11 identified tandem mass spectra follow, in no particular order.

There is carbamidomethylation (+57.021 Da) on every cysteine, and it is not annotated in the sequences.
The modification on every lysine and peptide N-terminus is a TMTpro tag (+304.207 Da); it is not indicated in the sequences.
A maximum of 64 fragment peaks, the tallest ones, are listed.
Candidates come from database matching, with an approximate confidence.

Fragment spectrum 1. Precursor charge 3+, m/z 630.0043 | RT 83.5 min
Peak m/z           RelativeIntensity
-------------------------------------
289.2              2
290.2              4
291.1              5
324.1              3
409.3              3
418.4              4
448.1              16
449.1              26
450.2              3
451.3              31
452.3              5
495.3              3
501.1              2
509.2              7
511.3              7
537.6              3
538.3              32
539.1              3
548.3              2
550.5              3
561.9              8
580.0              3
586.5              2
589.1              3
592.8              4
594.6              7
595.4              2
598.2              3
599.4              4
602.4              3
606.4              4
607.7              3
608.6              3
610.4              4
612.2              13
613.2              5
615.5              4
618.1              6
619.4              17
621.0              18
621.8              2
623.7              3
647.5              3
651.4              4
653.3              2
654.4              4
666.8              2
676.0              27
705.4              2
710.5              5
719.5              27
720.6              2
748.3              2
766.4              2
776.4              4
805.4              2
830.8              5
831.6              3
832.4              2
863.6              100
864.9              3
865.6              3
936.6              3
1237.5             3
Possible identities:
* LTQECGEDLSK, 99%
Modified residues: only the fixed ones
Protein: DNA-directed RNA polymerase III subunit RPC5 (POLR3E, Q9NVU0)
Protein positions: 672-682
Peak annotations:
| m/z | ion |
|---|---|
| 451.3 | y1 |
| 538.3 | y2 |
| 651.4 | y3 |
| 766.4 | y4 |
| 448.1 | y5^2+ |
| 621.0 | y8^2+ |
| 418.4 | b1 |
| 647.5 | b3 |
| 776.4 | b4 |
| 936.6 | b5 |
| 1237.5 | b8 |
| 676.0 | b9^2+ |
| 719.5 | b10^2+ |
| 612.2 | y8-H2O^2+ |
| 619.4 | b8^2+ or a3 |
| 452.3 | y1 M+1 |

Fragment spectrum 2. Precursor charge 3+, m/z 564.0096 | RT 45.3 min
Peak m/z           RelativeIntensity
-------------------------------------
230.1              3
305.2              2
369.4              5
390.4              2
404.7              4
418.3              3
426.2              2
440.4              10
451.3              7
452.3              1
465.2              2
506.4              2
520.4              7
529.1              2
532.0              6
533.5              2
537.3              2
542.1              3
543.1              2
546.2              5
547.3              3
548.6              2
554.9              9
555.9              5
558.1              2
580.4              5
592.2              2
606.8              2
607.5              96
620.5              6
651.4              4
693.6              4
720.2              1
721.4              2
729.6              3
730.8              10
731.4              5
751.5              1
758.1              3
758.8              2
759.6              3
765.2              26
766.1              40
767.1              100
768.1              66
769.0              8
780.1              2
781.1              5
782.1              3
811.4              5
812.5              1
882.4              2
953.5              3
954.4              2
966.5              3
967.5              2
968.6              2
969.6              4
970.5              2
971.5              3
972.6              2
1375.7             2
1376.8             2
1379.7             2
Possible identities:
* KAACAEK, 90%
Modified residues: only the fixed ones
Protein: Protein PRRC2C (PRRC2C, Q9Y520)
Protein positions: 478-484
Peak annotations:
| m/z | ion |
|---|---|
| 451.3 | y1 |
| 580.4 | y2 |
| 651.4 | y3 |
| 811.4 | y4 |
| 882.4 | y5 |
| 953.5 | y6 |
| 369.4 | b1^2+ |
| 440.4 | b3^2+ |
| 520.4 | b4^2+ |
| 620.5 | b6^2+ |
| 558.1 | parent-H2O^3+ |
| 452.3 | y1 M+1 |
| 812.5 | y4 M+1 |
| 954.4 | y6 M+1 |

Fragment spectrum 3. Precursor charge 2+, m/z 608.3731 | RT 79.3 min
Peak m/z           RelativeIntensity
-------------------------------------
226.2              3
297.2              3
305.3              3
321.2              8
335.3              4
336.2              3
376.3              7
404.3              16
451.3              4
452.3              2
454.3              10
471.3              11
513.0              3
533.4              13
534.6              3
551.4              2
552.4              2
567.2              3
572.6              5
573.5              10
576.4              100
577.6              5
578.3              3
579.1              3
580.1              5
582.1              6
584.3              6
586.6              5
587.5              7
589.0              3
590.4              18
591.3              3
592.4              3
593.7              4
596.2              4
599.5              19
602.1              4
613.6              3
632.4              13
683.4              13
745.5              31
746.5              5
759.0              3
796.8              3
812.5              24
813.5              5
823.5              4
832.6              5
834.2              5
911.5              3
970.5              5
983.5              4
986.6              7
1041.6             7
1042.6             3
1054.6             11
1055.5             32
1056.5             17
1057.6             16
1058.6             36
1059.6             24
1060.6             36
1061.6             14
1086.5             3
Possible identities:
* VEVLPQAR, 99%
Modified residues: only the fixed ones
Protein: Cdc42 effector protein 1 (CDC42EP1, Q00587)
Protein positions: 341-348
Peak annotations:
| m/z | ion |
|---|---|
| 471.3 | y4 |
| 584.3 | y5 |
| 683.4 | y6 |
| 812.5 | y7 |
| 404.3 | b1 |
| 533.4 | b2 |
| 632.4 | b3 |
| 745.5 | b4 |
| 970.5 | b6 |
| 1041.6 | b7 |
| 454.3 | y4-NH3 |
| 376.3 | a1 |
| 599.5 | parent-H2O^2+ |
| 746.5 | b4 M+1 |
| 813.5 | y7 M+1 |
| 1042.6 | b7 M+1 |

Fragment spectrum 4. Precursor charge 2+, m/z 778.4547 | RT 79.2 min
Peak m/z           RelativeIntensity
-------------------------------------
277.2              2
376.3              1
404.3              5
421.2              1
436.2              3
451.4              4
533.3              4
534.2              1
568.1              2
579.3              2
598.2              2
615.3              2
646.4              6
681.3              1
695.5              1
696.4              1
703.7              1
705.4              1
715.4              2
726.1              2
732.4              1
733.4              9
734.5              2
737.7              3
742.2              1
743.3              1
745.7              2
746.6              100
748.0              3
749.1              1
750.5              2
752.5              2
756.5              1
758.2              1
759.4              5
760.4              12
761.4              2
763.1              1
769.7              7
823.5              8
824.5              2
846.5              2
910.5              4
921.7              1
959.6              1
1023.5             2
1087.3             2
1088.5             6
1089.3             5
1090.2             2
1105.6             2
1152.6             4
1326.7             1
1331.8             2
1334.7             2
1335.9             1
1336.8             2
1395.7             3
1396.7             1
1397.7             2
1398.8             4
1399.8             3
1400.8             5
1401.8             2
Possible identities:
* VELSPM[+15.9949]QK, 99%
Modified residues: oxidation on M6
Peak annotations:
| m/z | ion |
|---|---|
| 451.4 | y1 |
| 823.5 | y4 |
| 910.5 | y5 |
| 1023.5 | y6 |
| 1152.6 | y7 |
| 404.3 | b1 |
| 533.3 | b2 |
| 646.4 | b3 |
| 733.4 | b4 |
| 1088.5 | b7-NH3 |
| 769.7 | parent-H2O^2+ |
| 534.2 | b2 M+1 |
| 734.5 | b4 M+1 |
| 824.5 | y4 M+1 |
| 1089.3 | b7-NH3 M+1 |

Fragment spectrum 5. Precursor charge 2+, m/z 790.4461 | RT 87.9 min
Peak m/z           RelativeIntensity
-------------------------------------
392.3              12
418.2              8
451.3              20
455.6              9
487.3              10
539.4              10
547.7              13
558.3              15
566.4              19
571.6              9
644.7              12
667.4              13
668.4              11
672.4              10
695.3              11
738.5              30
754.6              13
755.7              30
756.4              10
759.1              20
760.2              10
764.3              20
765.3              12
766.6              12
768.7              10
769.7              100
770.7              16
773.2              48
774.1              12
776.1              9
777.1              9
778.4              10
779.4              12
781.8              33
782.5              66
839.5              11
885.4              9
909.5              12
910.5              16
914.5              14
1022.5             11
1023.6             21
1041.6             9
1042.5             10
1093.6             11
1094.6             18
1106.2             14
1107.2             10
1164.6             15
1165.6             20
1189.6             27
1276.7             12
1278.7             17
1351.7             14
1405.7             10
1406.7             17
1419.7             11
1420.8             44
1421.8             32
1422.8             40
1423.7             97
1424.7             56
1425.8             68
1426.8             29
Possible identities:
* SFQNQIAAIQR, 90%
Modified residues: only the fixed ones
Protein: Integrator complex subunit 1 (INTS1, Q8N201)
Protein positions: 577-587
Peak annotations:
| m/z | ion |
|---|---|
| 487.3 | y4 |
| 558.3 | y5 |
| 1041.6 | y9 |
| 392.3 | b1 |
| 539.4 | b2 |
| 667.4 | b3 |
| 909.5 | b5 |
| 1022.5 | b6 |
| 1093.6 | b7 |
| 1164.6 | b8 |
| 1405.7 | b10 |
| 764.3 | b4-NH3 |
| 781.8 | parent-H2O^2+ |
| 765.3 | b4-NH3 M+1 |

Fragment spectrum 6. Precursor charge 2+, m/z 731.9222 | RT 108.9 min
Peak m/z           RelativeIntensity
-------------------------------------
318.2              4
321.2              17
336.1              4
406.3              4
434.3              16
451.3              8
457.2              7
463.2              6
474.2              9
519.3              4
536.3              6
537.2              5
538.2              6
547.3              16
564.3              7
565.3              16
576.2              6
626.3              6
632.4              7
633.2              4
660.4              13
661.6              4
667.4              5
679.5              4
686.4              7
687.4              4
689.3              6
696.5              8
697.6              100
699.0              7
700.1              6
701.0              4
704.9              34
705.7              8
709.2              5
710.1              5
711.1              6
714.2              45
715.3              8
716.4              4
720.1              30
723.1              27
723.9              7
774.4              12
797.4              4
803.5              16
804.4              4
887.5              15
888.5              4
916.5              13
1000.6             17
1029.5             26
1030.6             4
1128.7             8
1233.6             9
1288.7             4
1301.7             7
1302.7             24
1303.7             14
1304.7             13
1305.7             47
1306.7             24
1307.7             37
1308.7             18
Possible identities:
* ELINLIQCR, 99%
Modified residues: only the fixed ones
Protein: Protein TASOR (TASOR, Q9UK61)
Protein positions: 683-691
Peak annotations:
| m/z | ion |
|---|---|
| 463.2 | y3 |
| 576.2 | y4 |
| 689.3 | y5 |
| 803.5 | y6 |
| 916.5 | y7 |
| 1029.5 | y8 |
| 434.3 | b1 |
| 547.3 | b2 |
| 660.4 | b3 |
| 774.4 | b4 |
| 887.5 | b5 |
| 1000.6 | b6 |
| 1128.7 | b7 |
| 1288.7 | b8 |
| 318.2 | y2-NH3 |
| 406.3 | a1 |
| 519.3 | a2 |
| 632.4 | a3 |
| 723.1 | parent-H2O^2+ |
| 661.6 | b3 M+1 |
| 804.4 | y6 M+1 |
| 888.5 | b5 M+1 |
| 1030.6 | y8 M+1 |

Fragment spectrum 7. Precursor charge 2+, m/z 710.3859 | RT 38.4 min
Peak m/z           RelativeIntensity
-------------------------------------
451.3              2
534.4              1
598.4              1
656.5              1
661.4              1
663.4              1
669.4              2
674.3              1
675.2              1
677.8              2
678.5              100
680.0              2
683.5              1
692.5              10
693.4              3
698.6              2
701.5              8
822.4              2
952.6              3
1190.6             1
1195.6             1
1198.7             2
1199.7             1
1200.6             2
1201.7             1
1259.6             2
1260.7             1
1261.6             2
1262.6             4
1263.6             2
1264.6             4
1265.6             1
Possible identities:
* GTTEEM[+15.9949]K, 85%
* something unlisted, 15%
Modified residues: oxidation on M6
Protein: Dual specificity protein kinase TTK (TTK, P33981)
Protein positions: 804-810
Peak annotations:
| m/z | ion |
|---|---|
| 822.4 | b5 |
| 952.6 | b6-NH3 |
| 701.5 | parent-H2O^2+ |

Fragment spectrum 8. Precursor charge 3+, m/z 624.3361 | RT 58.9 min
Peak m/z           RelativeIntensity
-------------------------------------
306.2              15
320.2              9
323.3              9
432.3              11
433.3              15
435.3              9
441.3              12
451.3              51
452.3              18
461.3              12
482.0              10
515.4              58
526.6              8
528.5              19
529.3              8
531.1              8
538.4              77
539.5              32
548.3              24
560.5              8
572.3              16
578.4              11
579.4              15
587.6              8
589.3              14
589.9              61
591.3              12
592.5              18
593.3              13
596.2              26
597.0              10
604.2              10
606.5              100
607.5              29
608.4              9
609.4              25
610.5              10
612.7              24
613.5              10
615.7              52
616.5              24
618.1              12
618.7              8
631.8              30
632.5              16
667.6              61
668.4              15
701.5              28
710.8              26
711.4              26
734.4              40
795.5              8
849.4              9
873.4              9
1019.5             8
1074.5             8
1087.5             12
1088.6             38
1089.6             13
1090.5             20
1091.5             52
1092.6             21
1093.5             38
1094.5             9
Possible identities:
* QCQQNLDAASK, 99%
Modified residues: only the fixed ones
Protein: Mitotic spindle assembly checkpoint protein MAD1 (MAD1L1, Q9Y6D9)
Protein positions: 133-143
Peak annotations:
| m/z | ion |
|---|---|
| 451.3 | y1 |
| 538.4 | y2 |
| 609.4 | y3 |
| 795.5 | y5 |
| 433.3 | b1 |
| 849.4 | b4 |
| 596.2 | b7^2+ |
| 631.8 | b8^2+ |
| 667.6 | b9^2+ |
| 591.3 | y3-H2O |
| 587.6 | b7-H2O^2+ |
| 710.8 | b10^2+ or y10-H2O^2+ |
| 618.7 | parent-H2O^3+ |
| 452.3 | y1 M+1 |
| 539.5 | y2 M+1 |
| 610.5 | y3 M+1 |

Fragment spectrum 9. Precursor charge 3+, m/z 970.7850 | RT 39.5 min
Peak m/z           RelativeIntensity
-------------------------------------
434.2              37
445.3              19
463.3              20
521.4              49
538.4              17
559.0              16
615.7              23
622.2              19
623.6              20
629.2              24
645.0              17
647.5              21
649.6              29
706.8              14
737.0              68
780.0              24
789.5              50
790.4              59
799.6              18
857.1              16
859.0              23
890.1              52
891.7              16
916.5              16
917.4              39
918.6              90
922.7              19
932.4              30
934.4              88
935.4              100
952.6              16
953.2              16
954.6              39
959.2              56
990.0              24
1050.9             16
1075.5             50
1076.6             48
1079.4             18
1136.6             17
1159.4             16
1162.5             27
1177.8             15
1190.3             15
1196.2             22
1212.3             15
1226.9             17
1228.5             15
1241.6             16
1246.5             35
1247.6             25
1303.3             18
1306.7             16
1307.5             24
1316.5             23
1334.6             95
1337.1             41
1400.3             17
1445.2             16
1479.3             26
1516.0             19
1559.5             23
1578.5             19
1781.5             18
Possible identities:
* ASPSENNAGGGSPSSGSGGNPTNTSGTTR, 90%
Modified residues: only the fixed ones
Protein: SNF-related serine/threonine-protein kinase (SNRK, Q9NRH2)
Protein positions: 596-624
Peak annotations:
| m/z | ion |
|---|---|
| 434.2 | y4 |
| 622.2 | y6 |
| 934.4 | y9 |
| 1162.5 | y12 |
| 1306.7 | y14 |
| 789.5 | y17^2+ |
| 890.1 | y20^2+ |
| 918.6 | y21^2+ |
| 463.3 | b2 |
| 1075.5 | b8 |
| 538.4 | b8^2+ |
| 1246.5 | b11 |
| 932.4 | b19^2+ |
| 917.4 | y9-NH3 |
| 1228.5 | b11-H2O |
| 1316.5 | b12-NH3 |
| 1247.6 | b11 M+1 |

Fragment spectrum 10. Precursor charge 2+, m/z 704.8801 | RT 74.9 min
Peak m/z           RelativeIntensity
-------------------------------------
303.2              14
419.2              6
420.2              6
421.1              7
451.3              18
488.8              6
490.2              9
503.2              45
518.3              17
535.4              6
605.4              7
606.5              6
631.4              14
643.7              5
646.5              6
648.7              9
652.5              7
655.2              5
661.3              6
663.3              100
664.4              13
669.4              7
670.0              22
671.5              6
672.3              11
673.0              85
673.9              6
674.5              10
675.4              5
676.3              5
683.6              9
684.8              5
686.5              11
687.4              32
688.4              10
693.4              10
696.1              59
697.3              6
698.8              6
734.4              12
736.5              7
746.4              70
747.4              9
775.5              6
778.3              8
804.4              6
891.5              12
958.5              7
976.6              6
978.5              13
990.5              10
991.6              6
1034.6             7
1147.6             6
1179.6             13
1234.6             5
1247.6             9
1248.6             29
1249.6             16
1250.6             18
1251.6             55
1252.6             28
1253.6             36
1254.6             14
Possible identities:
* NVIDCQLSR, 99%
Modified residues: only the fixed ones
Protein: Rapamycin-insensitive companion of mTOR (RICTOR, Q6R327)
Protein positions: 214-222
Peak annotations:
| m/z | ion |
|---|---|
| 503.2 | y4 |
| 663.3 | y5 |
| 778.3 | y6 |
| 891.5 | y7 |
| 990.5 | y8 |
| 419.2 | b1 |
| 518.3 | b2 |
| 631.4 | b3 |
| 746.4 | b4 |
| 1034.6 | b6 |
| 1147.6 | b7 |
| 1234.6 | b8 |
| 490.2 | a2 |
| 696.1 | parent-H2O^2+ |
| 664.4 | y5 M+1 |
| 747.4 | b4 M+1 |
| 991.6 | y8 M+1 |

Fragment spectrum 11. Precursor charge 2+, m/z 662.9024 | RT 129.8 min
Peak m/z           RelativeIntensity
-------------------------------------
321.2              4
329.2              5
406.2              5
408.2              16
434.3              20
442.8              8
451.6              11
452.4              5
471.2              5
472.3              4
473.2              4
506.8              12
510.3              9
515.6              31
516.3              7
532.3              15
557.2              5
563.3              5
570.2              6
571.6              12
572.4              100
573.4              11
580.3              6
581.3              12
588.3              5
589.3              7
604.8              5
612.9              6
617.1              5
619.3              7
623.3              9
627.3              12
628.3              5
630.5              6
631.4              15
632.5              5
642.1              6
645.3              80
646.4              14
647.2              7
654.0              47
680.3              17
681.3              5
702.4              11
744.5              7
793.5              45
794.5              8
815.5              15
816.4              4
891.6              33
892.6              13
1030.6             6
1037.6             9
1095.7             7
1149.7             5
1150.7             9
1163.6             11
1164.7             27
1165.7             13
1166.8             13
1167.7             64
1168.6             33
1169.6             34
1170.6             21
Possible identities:
* EFVLPFLR, 99%
Modified residues: only the fixed ones
Protein: Gem-associated protein 4 (GEMIN4, P57678)
Protein positions: 654-661
Peak annotations:
| m/z | ion |
|---|---|
| 532.3 | y4 |
| 645.3 | y5 |
| 744.5 | y6 |
| 891.6 | y7 |
| 434.3 | b1 |
| 581.3 | b2 |
| 680.3 | b3 |
| 793.5 | b4 |
| 1037.6 | b6 |
| 1150.7 | b7 |
| 563.3 | b2-H2O |
| 406.2 | a1 |
| 654.0 | parent-H2O^2+ |
| 646.4 | y5 M+1 |
| 681.3 | b3 M+1 |
| 794.5 | b4 M+1 |
| 892.6 | y7 M+1 |

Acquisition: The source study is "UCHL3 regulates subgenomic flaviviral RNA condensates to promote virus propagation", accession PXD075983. The sample derives from Homo sapiens. The study asks which host proteins associate with Zika virus subgenomic flaviviral RNA (sfRNA) during infection. HEK293 cells expressing a BoxB-tagged sfRNA or a control RNA motif together with the BASU biotin ligase were infected with Zika virus or mock-infected, and biotinylated proteins were captured on streptavidin and quantified by isobaric-labelled LC-MS/MS. The sample: strain: HEK293; material: streptavidin pulldown of cell lysate; extract: biotinylated proteins (BASU proximity labelling, streptavidin enrichment); mixed conditions: ZIKV sfRNA-BoxB or control RNA motif, Zika virus or mock infection. enzyme=trypsin. Fragmentation: CID; instrument: Q Exactive HF. Fragment tolerance: 0.5 m/z.